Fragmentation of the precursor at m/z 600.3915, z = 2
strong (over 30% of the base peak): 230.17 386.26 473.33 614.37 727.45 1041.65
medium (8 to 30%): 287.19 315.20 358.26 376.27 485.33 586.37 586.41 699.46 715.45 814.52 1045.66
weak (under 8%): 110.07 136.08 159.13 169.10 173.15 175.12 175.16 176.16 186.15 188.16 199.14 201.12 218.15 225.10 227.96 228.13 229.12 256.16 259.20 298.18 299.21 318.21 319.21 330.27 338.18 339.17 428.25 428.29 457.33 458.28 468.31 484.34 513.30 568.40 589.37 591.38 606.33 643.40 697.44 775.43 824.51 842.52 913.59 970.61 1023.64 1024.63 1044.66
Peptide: (+229.16)-GVVELPK(+229.16) (confidence 0.99)
Modified residues: a TMT 6/10/11-plex tag on the N-terminus and a TMT 6/10/11-plex tag on K7; Elemental formula: C50[13C]8H100N10[15N]2O14; Theoretical neutral mass: 1198.7691 Da; Cleavages seen: 6 of 6; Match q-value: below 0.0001; Order not fixed by the main ion series: none
Peak identities: 376.27 [y1]; 473.33 [y2]; 586.41 [y3]; 715.45 [y4]; 814.52 [y5]; 913.59 [y6]; 287.19 [b1]; 386.26 [b2]; 485.33 [b3]; 614.37 [b4]; 727.45 [b5]; 824.51 [b6]; 568.40 [y3-H2O]; 697.44 [y4-H2O]; 259.20 [a1]; 358.26 [a2]; 457.33 [a3]; 586.37 [a4]; 699.46 [a5]; 591.38 [precursor-H2O(2+)]; 199.14 [VV internal]; 201.12 [VE-CO internal]; 229.12 [VE internal]; 230.17 [whole tag]

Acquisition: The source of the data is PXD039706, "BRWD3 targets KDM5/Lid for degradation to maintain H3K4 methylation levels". The sample derives from Drosophila melanogaster. Recorded for this sample: material: embryos; time: 18-24 h after egg laying; extract: anti-HA immunoprecipitation; mixed conditions: BRWD3-HA IP and Oregon-R control IP, 3 replicates each. Enzymatic digestion was performed using trypsin. Mass spectrometer: Orbitrap Fusion. Fragmentation method: HCD.